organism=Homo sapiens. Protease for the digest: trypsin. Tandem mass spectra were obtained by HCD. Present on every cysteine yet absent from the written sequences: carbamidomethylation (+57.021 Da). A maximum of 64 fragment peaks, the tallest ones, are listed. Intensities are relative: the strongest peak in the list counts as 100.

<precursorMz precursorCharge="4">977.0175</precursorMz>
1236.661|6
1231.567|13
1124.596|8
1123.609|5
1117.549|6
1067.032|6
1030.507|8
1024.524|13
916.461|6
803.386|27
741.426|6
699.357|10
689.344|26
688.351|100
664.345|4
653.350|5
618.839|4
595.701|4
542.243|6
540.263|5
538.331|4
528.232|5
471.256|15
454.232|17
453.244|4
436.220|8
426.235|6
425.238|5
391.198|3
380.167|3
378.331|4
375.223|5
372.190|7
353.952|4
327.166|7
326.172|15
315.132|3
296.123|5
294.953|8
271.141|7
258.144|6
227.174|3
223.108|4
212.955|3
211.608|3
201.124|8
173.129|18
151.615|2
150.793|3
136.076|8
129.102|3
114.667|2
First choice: SLGNVIDPLDVIYGISLQGLHNQLLNSNLDPSEVEK picked at isotope +1, 90%
Modified residues: none
Share of listed intensity explained: 71%
Species: Homo sapiens
Observed mass: 3904.041 Da (M+1 peak)
Order not shown by the fragments: S1-L2, I6-D7, P8-D10, Y13-S16, L17-L25, P31-E33, V34-K36
Annotation:
688.351 y(6)
803.386 y(7)
173.129 a(2)
454.232 b(5)-NH3
471.256 b(5)
326.172 int IDP
1024.524 b(10)
1231.567 y(11)
699.357 b(7)
1030.507 y(9)
201.124 b(2)
1124.596 y(20)++
136.076 imm Y
271.141 int GNV
372.190 b(4)
258.144 b(3)
542.243 int PSEVE
916.461 y(8)
1236.661 b(12)
1117.549 y(10)
375.223 y(3)
1123.609 b(11)
425.238 int VIDP
453.244 b(5)-H2O
380.167 int HNQ
227.174 int LL
129.102 y(1)-H2O